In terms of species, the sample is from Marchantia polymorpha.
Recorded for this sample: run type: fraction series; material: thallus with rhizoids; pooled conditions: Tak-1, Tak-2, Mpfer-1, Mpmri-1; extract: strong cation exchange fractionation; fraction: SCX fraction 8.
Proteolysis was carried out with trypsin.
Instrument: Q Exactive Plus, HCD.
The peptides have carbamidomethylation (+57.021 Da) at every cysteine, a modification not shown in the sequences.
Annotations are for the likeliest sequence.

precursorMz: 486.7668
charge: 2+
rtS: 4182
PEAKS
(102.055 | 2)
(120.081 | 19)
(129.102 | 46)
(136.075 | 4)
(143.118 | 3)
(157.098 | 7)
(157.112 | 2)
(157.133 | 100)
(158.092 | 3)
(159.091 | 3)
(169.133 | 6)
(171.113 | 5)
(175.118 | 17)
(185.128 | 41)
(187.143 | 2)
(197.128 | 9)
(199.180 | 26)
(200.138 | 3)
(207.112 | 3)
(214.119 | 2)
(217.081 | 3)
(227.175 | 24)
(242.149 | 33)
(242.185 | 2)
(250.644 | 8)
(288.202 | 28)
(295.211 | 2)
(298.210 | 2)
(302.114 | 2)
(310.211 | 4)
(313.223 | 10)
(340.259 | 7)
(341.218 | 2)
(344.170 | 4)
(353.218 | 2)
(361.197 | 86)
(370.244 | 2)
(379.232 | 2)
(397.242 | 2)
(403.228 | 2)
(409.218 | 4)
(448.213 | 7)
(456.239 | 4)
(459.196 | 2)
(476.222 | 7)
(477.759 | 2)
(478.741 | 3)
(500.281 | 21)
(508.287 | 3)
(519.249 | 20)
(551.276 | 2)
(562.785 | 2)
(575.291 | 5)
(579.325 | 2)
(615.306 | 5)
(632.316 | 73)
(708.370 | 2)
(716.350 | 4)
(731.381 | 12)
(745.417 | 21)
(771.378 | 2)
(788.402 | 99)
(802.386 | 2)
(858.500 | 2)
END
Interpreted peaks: 175.118: y1, 361.197: y2, 476.222: y3, 575.291: y4, 632.316: y5, 731.381: y6, 788.402: y7, 185.128: b2, 242.149: b3, 341.218: b4, 158.092: y1-NH3, 344.170: y2-NH3, 459.196: y3-NH3, 771.378: y7-NH3, 157.133: a2, 313.223: a4, 477.759: precursor-H2O++, 129.102: int(GV-CO), 143.118: int(LG-CO), 157.098: int(GV), 171.113: int(LG), 214.119: int(GVG), 302.114: int(DW), 159.091: imm W
Peptide call: ALGVGVDWR
Conf.: 99%
PTMs: none
Elemental formula: C44H69N13O12
Monoisotopic mass: 971.5189 Da
Matched intensity: 68%
Bonds covered: 7 of 8
Measured neutral mass: 971.519 Da
Residues whose order the peaks leave open: A1-L2
Likely co-fragmented peptide: AKPVLSFTDPDIR, charge 3, m/z 486.94; its peaks: 200.138: b2, 288.202: y2, 403.228: y3, 500.281: y4, 615.306: y5, 716.350: y6